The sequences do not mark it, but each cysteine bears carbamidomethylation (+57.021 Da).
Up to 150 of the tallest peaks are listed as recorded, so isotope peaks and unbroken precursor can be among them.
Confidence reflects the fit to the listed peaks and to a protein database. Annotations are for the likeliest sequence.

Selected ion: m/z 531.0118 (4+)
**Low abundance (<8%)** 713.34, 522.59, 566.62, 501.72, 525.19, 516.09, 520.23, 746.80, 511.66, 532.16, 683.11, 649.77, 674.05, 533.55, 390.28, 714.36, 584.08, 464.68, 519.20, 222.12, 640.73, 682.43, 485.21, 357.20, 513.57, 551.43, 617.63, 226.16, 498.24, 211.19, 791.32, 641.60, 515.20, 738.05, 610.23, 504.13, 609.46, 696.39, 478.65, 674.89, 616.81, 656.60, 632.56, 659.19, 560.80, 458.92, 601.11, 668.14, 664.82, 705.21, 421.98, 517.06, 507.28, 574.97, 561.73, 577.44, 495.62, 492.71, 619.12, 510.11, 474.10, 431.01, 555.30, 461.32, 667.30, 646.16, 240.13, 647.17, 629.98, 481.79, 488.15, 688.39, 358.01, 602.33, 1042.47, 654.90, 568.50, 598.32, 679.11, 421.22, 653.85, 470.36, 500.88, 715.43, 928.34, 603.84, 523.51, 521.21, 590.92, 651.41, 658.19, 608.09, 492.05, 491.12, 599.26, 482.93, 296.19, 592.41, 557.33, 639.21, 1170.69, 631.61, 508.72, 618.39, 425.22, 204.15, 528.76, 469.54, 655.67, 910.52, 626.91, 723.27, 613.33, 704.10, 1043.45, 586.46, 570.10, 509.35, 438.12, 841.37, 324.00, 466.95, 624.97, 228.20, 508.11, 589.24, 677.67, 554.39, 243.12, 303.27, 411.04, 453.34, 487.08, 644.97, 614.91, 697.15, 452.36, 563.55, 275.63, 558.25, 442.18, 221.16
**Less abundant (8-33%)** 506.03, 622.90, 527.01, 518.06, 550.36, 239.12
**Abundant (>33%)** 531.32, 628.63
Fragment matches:
m/z 211.19: a2
m/z 239.12: b2
m/z 390.28: y3
m/z 550.36: y4
m/z 551.43: y4 13C
m/z 566.62: y14 3+
m/z 628.63: y16 3+
m/z 664.82: y11 2+
m/z 713.34: y5
m/z 714.36: y5 13C
Rank 1: THGEVRLQSGTNKYCSQR
Confidence in the match: 99%
Next best: none close
Formula: C86H141N31O30S
Theoretical neutral mass: 2120.0181 Da
Precursor error: -0.0 ppm
Matched intensity: 20%
Backbone bonds with an ion: 6 of 17
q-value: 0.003
Taxon: Caenorhabditis elegans

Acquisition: Taxonomy: Caenorhabditis elegans. Cleavage enzyme: trypsin. Spectra from Orbitrap Fusion Lumos, fragmentation method HCD. MS2 resolution: low (0.5 m/z tolerance).